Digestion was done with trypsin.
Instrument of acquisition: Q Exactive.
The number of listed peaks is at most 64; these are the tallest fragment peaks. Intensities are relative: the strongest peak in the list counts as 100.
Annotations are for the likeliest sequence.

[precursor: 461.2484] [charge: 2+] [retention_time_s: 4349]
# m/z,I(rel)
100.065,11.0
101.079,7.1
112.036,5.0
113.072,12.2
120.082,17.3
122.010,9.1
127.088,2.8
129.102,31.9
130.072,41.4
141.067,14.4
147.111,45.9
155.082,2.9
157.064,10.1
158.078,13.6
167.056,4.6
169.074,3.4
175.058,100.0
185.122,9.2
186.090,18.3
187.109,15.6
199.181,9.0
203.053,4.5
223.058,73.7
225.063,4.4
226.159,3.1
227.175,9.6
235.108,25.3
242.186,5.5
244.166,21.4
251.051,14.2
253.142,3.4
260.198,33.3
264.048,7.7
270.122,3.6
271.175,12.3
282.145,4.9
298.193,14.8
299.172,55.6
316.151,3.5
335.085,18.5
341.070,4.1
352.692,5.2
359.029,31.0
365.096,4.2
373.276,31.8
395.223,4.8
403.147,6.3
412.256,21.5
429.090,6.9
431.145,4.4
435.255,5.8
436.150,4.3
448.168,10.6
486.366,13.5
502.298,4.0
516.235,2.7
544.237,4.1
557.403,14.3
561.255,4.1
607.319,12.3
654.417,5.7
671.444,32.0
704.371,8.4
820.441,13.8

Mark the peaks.
  129.102 y1-H2O
  147.111 y1
  223.058 a2
  242.186 y2-H2O
  251.051 b2
  260.198 y2
  299.172 int. NAL
  335.085 int. C[Methylthio]NA
  365.096 b3
  373.276 y3
  412.256 int. NALL
  448.168 int. C[Methylthio]NAL
  486.366 y4
  557.403 y5
  654.417 y6-NH3
  671.444 y6
  820.441 y7

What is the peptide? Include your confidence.
  TC[Methylthio]NALLLK [99%]

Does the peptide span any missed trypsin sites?
No site was missed.